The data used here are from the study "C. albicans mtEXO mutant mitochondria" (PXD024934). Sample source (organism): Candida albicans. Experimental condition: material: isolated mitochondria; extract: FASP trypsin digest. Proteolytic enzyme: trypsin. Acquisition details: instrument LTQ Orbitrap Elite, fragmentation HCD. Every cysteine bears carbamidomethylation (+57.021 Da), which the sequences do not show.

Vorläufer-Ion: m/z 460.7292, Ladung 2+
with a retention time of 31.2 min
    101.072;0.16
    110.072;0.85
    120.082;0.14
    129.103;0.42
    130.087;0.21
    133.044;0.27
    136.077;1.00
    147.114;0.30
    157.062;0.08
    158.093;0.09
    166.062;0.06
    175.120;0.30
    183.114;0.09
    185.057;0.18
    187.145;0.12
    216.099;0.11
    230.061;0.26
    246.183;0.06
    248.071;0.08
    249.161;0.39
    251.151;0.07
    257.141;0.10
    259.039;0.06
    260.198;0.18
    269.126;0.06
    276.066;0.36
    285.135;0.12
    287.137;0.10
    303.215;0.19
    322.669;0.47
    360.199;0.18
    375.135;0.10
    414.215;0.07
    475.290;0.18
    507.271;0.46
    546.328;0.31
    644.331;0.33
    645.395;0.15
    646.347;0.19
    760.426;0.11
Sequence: CDVASQLK
Confidence: 0.99
Elemental formula: C37H65N11O14S; Monoisotopic mass: 919.4433 Da; Mass error: +0.6 ppm; Bond coverage: 6 of 7; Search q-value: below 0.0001; Protein match: Ahp2p (AHP2, A0A1D8PR39); Observed mass: 919.444 Da
What each peak is:
- Imm-Q, 101.07
- y(1)-H2O, 129.10
- y(1)-NH3, 130.09
- a(1), 133.04
- y(1), 147.11
- a(2), 248.07
- y(2), 260.20
- int. ASQ-H2O, 269.13
- b(2), 276.07
- int. ASQ, 287.14
- b(3), 375.14
- y(4), 475.29
- y(5), 546.33
- y(6), 645.40
- y(7), 760.43